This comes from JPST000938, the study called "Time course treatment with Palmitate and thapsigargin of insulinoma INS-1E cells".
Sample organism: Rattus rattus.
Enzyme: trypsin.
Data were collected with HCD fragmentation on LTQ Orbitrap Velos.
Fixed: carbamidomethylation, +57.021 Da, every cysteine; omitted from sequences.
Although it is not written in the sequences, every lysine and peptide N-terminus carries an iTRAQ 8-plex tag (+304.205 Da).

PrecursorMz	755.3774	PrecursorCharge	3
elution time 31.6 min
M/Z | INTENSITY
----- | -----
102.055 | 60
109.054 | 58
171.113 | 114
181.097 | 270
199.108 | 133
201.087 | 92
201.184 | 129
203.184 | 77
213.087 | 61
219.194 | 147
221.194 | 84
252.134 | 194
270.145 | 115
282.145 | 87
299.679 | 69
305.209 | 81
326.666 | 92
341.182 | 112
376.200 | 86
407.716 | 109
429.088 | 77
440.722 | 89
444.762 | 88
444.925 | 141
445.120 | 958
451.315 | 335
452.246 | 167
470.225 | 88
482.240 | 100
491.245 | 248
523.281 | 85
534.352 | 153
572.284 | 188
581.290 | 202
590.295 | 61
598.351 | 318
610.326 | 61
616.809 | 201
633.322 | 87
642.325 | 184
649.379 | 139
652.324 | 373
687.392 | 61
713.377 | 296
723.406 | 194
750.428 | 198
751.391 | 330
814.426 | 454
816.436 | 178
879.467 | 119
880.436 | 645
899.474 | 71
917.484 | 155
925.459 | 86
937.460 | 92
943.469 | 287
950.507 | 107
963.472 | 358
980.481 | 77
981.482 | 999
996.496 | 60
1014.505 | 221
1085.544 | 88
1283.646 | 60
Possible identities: {"M(ox)AEVETPTAAETDM(ox)K": "high, 99%"}
Modified residues: oxidation on M1 and oxidation on M14; Molecular formula: C80[13C]14H158N22[15N]2O35S2; Matched intensity: 72%; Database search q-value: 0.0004; From protein: Transmembrane protein 222 (Tmem222, A0A8I6AIW6); Residues whose order the peaks leave open: P7-T8
Ion assignments:
m/z 102.055: immonium E
m/z 171.113: internal TP-CO
m/z 181.097: internal TP-H2O
m/z 199.108: internal TP
m/z 201.087: internal AE
m/z 252.134: internal PTA-H2O
m/z 270.145: internal PTA
m/z 299.679: y2++
m/z 305.209: tag ion
m/z 341.182: internal PTAA
m/z 407.716: y4++
m/z 451.315: y1+
m/z 452.246: b1+
m/z 470.225: internal PTAAE
m/z 523.281: b2+
m/z 534.352: y2-CH4SO+
m/z 581.290: y13+++
m/z 598.351: y2+
m/z 610.326: y9-CH4SO++
m/z 633.322: y9-H2O++
m/z 642.325: y9++
m/z 649.379: y3-CH4SO+
m/z 652.324: b3+
m/z 687.392: b4-CH4SO+
m/z 713.377: y3+
m/z 723.406: a4+
m/z 750.428: y4-CH4SO+
m/z 751.391: b4+
m/z 814.426: y4+
m/z 816.436: b5-CH4SO+
m/z 879.467: y5-CH4SO+
m/z 880.436: b5+
m/z 917.484: b6-CH4SO+
m/z 925.459: y5-H2O+
m/z 943.469: y5+
m/z 950.507: y6-CH4SO+
m/z 963.472: b6-H2O+
m/z 981.482: b6+
m/z 996.496: y6-H2O+
m/z 1014.505: y6+
m/z 1085.544: y7+
m/z 1283.646: y9+